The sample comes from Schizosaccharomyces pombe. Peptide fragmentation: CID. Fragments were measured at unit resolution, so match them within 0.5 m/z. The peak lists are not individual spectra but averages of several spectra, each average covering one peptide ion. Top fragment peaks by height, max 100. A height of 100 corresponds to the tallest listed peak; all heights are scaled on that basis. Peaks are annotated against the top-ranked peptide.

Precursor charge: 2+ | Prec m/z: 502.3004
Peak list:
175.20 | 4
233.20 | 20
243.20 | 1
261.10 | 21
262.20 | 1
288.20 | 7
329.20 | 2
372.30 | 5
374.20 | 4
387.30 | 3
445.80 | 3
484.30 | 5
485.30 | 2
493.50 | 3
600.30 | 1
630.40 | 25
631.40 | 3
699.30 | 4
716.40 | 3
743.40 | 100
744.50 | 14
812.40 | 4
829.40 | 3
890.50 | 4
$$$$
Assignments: y1 +R at 175.20, y2 +I at 288.20, y3 +V at 387.30, y5 +EN at 630.40, y6 +L at 743.40, y6++ at 372.30, y7 +F at 890.50, y7++ at 445.80, b2 +LF at 261.10, b3 +L at 374.20, b6 +ENV at 716.40, b7 +I at 829.40, y4-NH3 at 484.30, b2-H2O at 243.20, b5-NH3 at 600.30, b6-NH3 at 699.30, b7-NH3 at 812.40, a2 at 233.20, parent-H2O++ at 493.50, y5 iso1 at 631.40, y6 iso1 at 744.50
Sequence: LFLENVIR
P(correct): 0.99
Modified residues: none
Elemental formula: C47H78N12O12
Monoisotopic mass: 1002.5862 Da
Matched intensity: 98%
Backbone bonds with an ion: 6 of 7
Organism: Schizosaccharomyces pombe
Stretches of unproven order: E4-N5